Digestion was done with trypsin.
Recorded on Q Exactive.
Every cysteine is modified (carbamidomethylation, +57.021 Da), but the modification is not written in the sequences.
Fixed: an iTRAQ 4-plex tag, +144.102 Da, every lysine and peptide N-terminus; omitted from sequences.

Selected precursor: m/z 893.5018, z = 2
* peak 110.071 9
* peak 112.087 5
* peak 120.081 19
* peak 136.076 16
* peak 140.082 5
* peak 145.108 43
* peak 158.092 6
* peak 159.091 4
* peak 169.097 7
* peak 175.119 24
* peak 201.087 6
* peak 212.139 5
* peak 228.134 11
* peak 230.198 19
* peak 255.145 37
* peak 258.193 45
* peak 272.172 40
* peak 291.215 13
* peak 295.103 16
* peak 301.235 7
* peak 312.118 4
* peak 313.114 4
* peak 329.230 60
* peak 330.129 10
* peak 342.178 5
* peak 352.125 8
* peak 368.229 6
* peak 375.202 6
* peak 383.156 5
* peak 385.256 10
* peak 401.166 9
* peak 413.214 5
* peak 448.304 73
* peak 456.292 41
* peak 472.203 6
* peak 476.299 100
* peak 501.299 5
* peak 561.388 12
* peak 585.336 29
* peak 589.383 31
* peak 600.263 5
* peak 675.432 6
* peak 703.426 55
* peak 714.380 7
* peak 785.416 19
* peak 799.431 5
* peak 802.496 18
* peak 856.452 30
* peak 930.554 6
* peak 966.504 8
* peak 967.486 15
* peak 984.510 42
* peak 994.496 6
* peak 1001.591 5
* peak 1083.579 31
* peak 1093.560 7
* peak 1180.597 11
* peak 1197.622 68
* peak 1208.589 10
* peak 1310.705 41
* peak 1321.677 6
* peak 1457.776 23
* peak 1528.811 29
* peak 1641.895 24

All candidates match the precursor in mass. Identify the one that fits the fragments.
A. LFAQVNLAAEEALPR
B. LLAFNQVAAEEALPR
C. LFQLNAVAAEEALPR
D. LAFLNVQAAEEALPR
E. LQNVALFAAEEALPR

D, LAFLNVQAAEEALPR.

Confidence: 0.99
Assignments:
112.087,immonium R-NH3
120.081,immonium F
145.108,whole tag
158.092,y1-NH3
175.119,y1
201.087,int AE
228.134,int LN
230.198,a1
255.145,y2-NH3
258.193,b1
272.172,y2
301.235,a2
312.118,int AEE-H2O
329.230,b2
330.129,int AEE
342.178,int NVQ
368.229,y3-NH3
375.202,int FLN
385.256,y3
401.166,int AAEE
413.214,int NVQA
448.304,a3
456.292,y4
476.299,b3
561.388,a4
585.336,y5
589.383,b4
675.432,a5
703.426,b5
714.380,y6
785.416,y7
802.496,b6
856.452,y8
930.554,b7
966.504,y9-H2O
967.486,y9-NH3
984.510,y9
1001.591,b8
1083.579,y10
1180.597,y11-NH3
1197.622,y11
1310.705,y12
1457.776,y13
1528.811,y14